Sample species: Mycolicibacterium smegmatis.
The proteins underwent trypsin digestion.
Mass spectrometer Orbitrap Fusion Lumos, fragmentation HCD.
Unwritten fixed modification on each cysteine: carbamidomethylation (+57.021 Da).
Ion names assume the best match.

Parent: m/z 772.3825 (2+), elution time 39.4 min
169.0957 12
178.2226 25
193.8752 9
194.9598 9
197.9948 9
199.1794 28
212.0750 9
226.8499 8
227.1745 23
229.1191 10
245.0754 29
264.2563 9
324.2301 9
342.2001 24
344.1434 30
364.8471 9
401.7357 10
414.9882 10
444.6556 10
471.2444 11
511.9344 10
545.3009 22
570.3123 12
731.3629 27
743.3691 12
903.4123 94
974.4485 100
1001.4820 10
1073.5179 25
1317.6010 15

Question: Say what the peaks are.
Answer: 545.3009 -> y5; 731.3629 -> y7; 903.4123 -> y9; 974.4485 -> y10; 1073.5179 -> y11; 1317.6010 -> y13; 227.1745 -> b2; 342.2001 -> b3; 471.2444 -> b4; 570.3123 -> b5; 199.1794 -> a2; 229.1191 -> LD internal; 245.0754 -> DE internal; 344.1434 -> DEV internal

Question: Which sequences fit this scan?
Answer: LLDEVAGDADAVAER
Assignment confidence: very high, 99%
Not ruled out: none

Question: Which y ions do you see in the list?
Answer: y5, y7, y9, y10, y11 and y13.

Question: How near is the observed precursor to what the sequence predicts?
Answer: theoretical_mz=772.3836; error=-1.4 ppm.

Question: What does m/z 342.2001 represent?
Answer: The ion b3 accounts for m/z 342.2001: the first 3 residues (LLD), charge 1+.

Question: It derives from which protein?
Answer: Fatty acid synthase (MSMEI_4637, I7GCU8), residues 708 to 722.